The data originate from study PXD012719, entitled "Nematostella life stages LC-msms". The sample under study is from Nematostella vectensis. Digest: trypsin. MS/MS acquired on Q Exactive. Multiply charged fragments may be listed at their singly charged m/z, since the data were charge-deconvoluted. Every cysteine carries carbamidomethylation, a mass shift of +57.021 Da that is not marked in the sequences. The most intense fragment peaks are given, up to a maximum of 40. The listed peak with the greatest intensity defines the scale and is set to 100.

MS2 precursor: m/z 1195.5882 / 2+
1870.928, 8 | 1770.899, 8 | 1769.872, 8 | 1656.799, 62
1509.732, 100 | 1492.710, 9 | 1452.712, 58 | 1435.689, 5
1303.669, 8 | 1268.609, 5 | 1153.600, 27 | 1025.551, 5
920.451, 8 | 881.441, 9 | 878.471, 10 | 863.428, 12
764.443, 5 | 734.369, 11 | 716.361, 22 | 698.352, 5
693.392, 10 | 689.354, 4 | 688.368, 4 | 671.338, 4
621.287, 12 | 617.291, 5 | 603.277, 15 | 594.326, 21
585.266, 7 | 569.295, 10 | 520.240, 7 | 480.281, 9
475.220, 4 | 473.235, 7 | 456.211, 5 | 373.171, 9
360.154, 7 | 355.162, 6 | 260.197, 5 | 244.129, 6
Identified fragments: 260.197: y2, 480.281: y4, 594.326: y5, 693.392: y6, 878.471: y8, 1153.600: y11, 1452.712: y14, 1509.732: y15, 1656.799: y16, 1769.872: y17, 1870.928: y18, 244.129: b3, 373.171: b4, 520.240: b5, 621.287: b6, 734.369: b7, 881.441: b8, 1435.689: y14-NH3, 1492.710: y15-NH3, 355.162: b4-H2O, 603.277: b6-H2O, 716.361: b7-H2O, 863.428: b8-H2O, 920.451: b9-H2O
Call: SGVEFTLFGPSDGAFNAVNGYIK (99%)
Modifications: none
Molecular formula: C110H160N26O34
Calculated mass: 2389.1590 Da
Precursor mass error: +1.2 ppm
Matched intensity: 83%
Bonds covered: 13 of 22
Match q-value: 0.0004
From protein: FAS1 domain-containing protein (NEMVEDRAFT_v1g170371, A7SGF7)
Taxon: Nematostella vectensis
Observed mass: 2389.162 Da
Residues whose order the peaks leave open: S1-V3, P10-D12, G13-F15, N16-A17, G20-Y21, I22-K23